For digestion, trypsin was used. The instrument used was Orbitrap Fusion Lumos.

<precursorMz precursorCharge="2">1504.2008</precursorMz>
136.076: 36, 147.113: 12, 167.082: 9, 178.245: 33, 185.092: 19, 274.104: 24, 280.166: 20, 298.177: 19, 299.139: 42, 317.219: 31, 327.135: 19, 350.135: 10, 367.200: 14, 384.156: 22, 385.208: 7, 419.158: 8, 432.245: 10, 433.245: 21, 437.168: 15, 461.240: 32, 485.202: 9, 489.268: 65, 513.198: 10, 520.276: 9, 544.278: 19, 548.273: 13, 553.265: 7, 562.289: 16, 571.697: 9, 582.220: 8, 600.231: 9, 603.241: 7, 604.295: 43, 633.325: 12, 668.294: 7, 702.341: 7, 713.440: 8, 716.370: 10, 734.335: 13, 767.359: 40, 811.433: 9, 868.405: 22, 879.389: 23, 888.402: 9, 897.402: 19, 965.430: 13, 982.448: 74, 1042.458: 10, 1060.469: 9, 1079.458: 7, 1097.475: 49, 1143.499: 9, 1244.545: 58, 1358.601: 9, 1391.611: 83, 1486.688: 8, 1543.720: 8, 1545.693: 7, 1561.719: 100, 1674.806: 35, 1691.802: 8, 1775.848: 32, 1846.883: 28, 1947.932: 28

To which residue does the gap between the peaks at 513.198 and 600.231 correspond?
A gap of 87.033 fits serine (S), residue mass 87.032.

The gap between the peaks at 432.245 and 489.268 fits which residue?
Spacing 57.023 -> glycine (G), residue mass 57.021.

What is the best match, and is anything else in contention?
YYGESPSLYTATLGLFFDNTYDGDGLK
Match confidence: secure
Other possibilities: nothing close

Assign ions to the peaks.
1561.719 y14
1391.611 y12
982.448 y9
489.268 y5
1244.545 y11
1097.475 y10
604.295 y6
299.139 a2
767.359 y7
136.076 immonium Y
1674.806 y15
461.240 int(PSLY)
1775.848 y16
317.219 y3
1947.932 y18
1846.883 y17
274.104 int(GES)
879.389 b8-H2O
384.156 b3
868.405 y8
280.166 int(PSL-H2O)
897.402 b8
298.177 int(PSL)
327.135 b2
185.092 int(SP)
562.289 int(PSLYT)
437.168 int(YGES)
965.430 y9-NH3
147.113 y1
633.325 int(PSLYTA)
350.135 int(YGE)
432.245 y4
1042.458 b9-H2O
513.198 b4
1060.469 b9
167.082 int(SP-H2O)
600.231 b5
485.202 a4
1143.499 b10-H2O
1486.688 y13-H2O
1543.720 y14-H2O
582.220 b5-H2O
1079.458 y10-H2O
385.208 int(SPSL)